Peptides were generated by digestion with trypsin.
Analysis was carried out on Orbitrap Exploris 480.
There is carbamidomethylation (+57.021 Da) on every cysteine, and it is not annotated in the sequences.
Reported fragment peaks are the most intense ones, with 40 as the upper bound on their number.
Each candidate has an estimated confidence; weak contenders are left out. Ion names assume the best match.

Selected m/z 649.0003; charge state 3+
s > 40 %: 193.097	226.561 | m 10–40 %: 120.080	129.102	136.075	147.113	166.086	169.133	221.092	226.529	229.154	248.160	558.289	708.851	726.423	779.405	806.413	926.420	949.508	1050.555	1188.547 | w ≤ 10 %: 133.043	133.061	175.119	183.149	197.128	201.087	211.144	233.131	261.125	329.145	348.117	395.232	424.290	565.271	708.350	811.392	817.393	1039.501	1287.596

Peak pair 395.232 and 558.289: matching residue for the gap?
The observed gap, 163.057, agrees with the residue mass of tyrosine (Y), 163.063.

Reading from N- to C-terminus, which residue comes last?
Lysine [K].

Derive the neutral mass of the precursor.
Multiplying (m/z − 1.00728) by 3 gives a neutral mass of 1943.979 Da.

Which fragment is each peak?
a2+	193.097
y1-H2O+	129.102
b2+	221.092
immonium Y	136.075
immonium F	120.080
y13++	806.413
y2+	248.160
y1+	147.113
y4+	558.289
y11++ M+1	708.851
y9+	1188.547
y10+	1287.596
y11++	708.350
y6+	817.393
immonium C(cam)	133.043
int(PVKV)	424.290
y3+	395.232

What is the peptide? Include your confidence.
GYLPVKVENQCVYFTK
Assignment confidence: firm, 99%

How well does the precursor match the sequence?
Computed m/z 649.0011, giving -1.3 ppm error.

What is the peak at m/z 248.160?
m/z 248.160 is labelled y2+, which refers to the last 2 residues (TK), charge 1+.